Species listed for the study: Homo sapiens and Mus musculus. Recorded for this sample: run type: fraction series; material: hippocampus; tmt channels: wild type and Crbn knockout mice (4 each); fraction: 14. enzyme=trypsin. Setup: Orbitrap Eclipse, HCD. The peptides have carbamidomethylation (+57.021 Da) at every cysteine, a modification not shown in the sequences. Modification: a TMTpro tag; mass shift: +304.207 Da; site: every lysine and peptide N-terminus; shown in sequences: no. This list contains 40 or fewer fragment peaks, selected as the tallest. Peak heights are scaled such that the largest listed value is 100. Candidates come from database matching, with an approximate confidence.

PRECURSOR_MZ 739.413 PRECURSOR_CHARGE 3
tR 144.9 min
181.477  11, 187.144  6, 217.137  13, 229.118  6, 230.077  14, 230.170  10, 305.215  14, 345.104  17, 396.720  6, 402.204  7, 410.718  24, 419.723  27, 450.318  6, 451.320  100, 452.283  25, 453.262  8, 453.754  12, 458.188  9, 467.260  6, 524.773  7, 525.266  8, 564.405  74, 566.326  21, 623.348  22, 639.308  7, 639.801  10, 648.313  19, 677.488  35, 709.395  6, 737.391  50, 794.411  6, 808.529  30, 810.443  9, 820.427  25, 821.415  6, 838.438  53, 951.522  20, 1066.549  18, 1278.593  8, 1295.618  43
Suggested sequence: FNGNTLDNDIMLIK
Certainty: near certain, 99%
Close rivals: nothing close
Mods: only the fixed ones
Formula: C86[13C]14H164N20[15N]4O29S
Calculated monoisotopic mass: 2215.2168 Da
Explained intensity: 76%
Bonds covered: 12 of 13
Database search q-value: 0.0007
Organism: Sus scrofa
Observed mass: 2215.217 Da
Specificity: one end was not made by the enzyme
Order not shown by the fragments: N8-D9
Fragment matches: int(LD) (229.118), int(DN) (230.077), intact tag (305.215), int(DND) (345.104), y(1) (451.320), b(1) (452.283), int(LDND) (458.188), y(2) (564.405), b(2) (566.326), b(3) (623.348), y(3) (677.488), a(4) (709.395), b(4) (737.391), y(4) (808.529), a(5) (810.443), b(5)-H2O (820.427), b(5)-NH3 (821.415), b(5) (838.438), b(6) (951.522), b(7) (1066.549), b(9)-NH3 (1278.593), b(9) (1295.618)